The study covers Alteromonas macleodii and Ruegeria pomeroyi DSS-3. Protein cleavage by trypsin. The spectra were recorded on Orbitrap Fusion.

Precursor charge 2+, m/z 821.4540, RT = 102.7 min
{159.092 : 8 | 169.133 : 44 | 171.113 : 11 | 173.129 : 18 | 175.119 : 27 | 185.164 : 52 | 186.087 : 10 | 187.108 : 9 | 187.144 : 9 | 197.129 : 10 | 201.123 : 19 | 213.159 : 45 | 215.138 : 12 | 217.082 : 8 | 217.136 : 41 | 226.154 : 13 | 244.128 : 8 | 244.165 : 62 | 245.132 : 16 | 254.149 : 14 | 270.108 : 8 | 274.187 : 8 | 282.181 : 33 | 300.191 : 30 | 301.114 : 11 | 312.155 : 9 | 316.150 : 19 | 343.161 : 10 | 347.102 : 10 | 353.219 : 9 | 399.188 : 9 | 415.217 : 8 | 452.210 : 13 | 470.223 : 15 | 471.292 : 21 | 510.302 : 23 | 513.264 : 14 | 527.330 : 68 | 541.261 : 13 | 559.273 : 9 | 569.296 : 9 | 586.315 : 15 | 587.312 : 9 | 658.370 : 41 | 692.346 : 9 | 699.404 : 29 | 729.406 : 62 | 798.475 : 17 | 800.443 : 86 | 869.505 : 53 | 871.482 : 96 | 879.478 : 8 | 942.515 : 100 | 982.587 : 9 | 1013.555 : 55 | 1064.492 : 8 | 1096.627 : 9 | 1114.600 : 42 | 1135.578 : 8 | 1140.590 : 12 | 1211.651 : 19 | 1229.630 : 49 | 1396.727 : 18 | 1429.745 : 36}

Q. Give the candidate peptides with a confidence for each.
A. IVSLDTAAAAAMPGVVR, 0.99

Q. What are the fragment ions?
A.
int SL-CO 173.129
y1 175.119
a2 185.164
int VS 187.108
int SL 201.123
b2 213.159
int DT 217.082
int TAA 244.128
int PGV 254.149
y2 274.187
b3-H2O 282.181
b3 300.191
int SLD 316.150
int PGVV 353.219
int VSLD 415.217
y5 527.330
y6 658.370
y7 729.406
y8 800.443
y9 871.482
y10 942.515
y11 1013.555
y12 1114.600
y13 1229.630
y15 1429.745
Probable second peptide in the scan: LMGQDNIAVLDGGLPK (2+, m/z 820.94): y2 244.165, b2 245.132, y5 471.292, y6 586.315, y7 699.404, y8 798.475, y9 869.505, y10 982.587, y11 1096.627